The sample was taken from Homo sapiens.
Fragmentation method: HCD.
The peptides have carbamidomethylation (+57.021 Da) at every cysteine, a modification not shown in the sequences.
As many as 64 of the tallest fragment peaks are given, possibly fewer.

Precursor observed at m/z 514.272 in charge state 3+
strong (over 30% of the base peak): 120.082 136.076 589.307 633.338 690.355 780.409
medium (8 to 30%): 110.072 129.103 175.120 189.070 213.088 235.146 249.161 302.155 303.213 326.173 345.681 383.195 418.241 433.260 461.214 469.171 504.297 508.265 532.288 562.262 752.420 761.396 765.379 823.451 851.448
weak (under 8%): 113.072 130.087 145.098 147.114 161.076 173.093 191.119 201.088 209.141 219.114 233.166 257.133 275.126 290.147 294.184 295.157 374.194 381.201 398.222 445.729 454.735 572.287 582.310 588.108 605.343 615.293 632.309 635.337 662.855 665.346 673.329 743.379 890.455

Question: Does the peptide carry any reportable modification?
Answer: No, nothing to report.

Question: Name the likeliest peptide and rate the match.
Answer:
1) RYLAEFATGNDRK	secure

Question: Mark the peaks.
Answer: 633.338 = b5; 120.082 = F immonium; 690.355 = y6; 780.409 = b6; 589.307 = y5; 136.076 = Y immonium; 504.297 = b4; 761.396 = y7; 851.448 = b7; 508.265 = precursor-18^3+; 345.681 = y6^2+; 303.213 = y2; 129.103 = y1-18; 418.241 = y3; 433.260 = b3; 823.451 = a7; 532.288 = y4; 173.093 = internal AT; 605.343 = a5; 147.114 = y1; 673.329 = y6-17; 445.729 = y8-18^2+; 201.088 = internal AE; 572.287 = y5-17; 295.157 = y5^2+; 381.201 = y7^2+; 219.114 = internal FA; 743.379 = y7-18; 454.735 = y8^2+; 890.455 = y8-18; 145.098 = internal AT-28; 130.087 = y1-17; 191.119 = internal FA-28

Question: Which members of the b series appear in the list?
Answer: b3, b4, b5, b6 and b7.

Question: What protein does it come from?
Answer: 14-3-3 protein epsilon (YWHAE, P62258), residues 130 to 142.